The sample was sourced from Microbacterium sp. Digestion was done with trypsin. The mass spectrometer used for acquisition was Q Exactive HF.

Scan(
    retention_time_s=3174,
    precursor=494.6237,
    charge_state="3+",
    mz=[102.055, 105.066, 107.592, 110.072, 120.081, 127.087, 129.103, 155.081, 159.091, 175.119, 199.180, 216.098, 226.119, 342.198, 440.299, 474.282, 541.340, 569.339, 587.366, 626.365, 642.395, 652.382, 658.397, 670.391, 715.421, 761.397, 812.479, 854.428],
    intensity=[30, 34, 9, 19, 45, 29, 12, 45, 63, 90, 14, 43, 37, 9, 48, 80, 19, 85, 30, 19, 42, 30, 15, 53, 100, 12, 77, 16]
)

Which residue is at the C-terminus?
Arginine, symbol R.

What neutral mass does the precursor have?
From (m/z − 1.00728) × 3 we get 1480.849 Da.

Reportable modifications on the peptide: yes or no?
Negative.

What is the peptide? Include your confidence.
{"RIVAETPGAIWIR": 0.99}

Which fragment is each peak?
175.12 y1 +R, 474.28 y3 +WI, 587.37 y4 +I, 658.40 y5 +A, 715.42 y6 +G, 812.48 y7 +P, 440.30 b4, 569.34 b5 +E, 670.39 b6 +T, 127.09 b2-NH3++, 652.38 b6-H2O, 642.40 a6, 155.08 int(PG), 226.12 int(PGA), 102.06 imm E, 159.09 imm W

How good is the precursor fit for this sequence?
Calculation gives m/z 494.6244, hence an error of -1.5 ppm.

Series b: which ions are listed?
b4, b5 and b6.

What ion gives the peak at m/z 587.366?
m/z 587.366 is y4: the last 4 residues (IWIR), charge 1+.

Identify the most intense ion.
m/z 715.421 represents y6, namely the last 6 residues (GAIWIR), charge 1+.